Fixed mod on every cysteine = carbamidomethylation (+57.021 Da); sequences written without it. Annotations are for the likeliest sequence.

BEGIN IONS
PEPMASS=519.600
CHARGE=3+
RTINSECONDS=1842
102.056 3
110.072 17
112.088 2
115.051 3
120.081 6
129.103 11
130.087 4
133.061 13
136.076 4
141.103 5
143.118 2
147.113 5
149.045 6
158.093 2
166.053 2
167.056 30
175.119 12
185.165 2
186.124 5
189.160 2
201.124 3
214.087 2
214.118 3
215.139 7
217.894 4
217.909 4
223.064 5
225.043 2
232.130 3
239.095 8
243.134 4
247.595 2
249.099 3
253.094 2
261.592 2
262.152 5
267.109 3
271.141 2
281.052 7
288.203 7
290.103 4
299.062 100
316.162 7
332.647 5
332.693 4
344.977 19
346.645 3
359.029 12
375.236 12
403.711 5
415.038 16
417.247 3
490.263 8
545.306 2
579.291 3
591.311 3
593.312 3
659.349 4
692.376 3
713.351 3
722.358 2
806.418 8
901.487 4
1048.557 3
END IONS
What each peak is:
175.12: y1 +R
288.20: y2 +L
417.25: y3 +E
545.31: y4 +Q
659.35: y5 +N
901.49: y6 +K(+114.04)
1048.56: y7 +F
593.31: y8²⁺ +H
722.36: y10²⁺ +EE
243.13: b2 +LE
158.09: y1-NH3
713.35: y10-H2O²⁺
215.14: a2
102.06: imm E
110.07: imm H
112.09: imm R-NH3
120.08: imm F
Ranked matches: {"LEEHFK(+114.04)NQELR": "confident"}
Modified residues: a diglycine remnant of ubiquitin on K6; Calculated mass: 1555.7743 Da; Cleavages seen: 10 of 10; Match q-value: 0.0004; Protein's organism: Homo sapiens; Precursor neutral mass: 1555.778 Da

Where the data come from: Origin (species): Homo sapiens. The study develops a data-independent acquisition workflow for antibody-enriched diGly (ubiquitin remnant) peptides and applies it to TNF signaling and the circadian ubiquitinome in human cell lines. Lysis in SDC buffer, reduction/alkylation, trypsin/LysC digestion; basic reversed-phase fractionation into 96 fractions concatenated into pools; K-ε-GG antibody diGly enrichment; nanoLC (50 cm C18) on Q Exactive HF-X, DDA Top12 HCD for library. Conditions of this sample: strain: U2OS; material: cells; treatment: MG132 (proteasome inhibitor); dose: 10 µM; time: 4 h; medium: DMEM with 10% fetal bovine serum; extract: diGly (K-ε-GG) antibody enrichment; fraction: pool P1. Proteolysis was carried out with trypsin. Fragmentation: HCD.